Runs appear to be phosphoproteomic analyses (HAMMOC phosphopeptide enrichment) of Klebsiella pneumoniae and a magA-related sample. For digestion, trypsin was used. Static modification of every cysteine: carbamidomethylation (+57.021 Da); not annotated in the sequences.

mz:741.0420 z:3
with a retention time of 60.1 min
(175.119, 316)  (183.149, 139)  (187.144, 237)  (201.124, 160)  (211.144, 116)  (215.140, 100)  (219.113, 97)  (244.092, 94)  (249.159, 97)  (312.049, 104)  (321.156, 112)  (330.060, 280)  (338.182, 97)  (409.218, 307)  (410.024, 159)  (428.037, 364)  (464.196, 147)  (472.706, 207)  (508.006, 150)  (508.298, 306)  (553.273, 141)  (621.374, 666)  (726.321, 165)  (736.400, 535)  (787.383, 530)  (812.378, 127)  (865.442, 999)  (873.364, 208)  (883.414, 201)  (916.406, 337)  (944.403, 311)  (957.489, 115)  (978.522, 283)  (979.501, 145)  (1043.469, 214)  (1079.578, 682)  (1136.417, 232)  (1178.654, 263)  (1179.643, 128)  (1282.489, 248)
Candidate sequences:
- FAQQHNM[+15.9949]AVVTIEDLVAYR (99%)
Modifications: oxidation on M7; Molecular formula: C98H153N27O30S; Precursor mass error: +2.0 ppm; Intensity explained: 67%; Bond coverage: 14 of 18; Order not fixed by the main ion series: F1-A2, Q3-N6
Matched peaks: 175.12 = y1, 187.14 = int. TI-CO, 201.12 = int. VT, 215.14 = int. TI, 219.11 = b2, 321.16 = y2-NH3, 338.18 = y2, 409.22 = y3, 464.20 = b8-NH3++, 472.71 = b8++, 508.30 = y4, 621.37 = y5, 726.32 = b6, 736.40 = y6, 865.44 = y7, 873.36 = b7, 916.41 = a8, 944.40 = b8, 978.52 = y8, 1043.47 = b9, 1079.58 = y9, 1178.65 = y10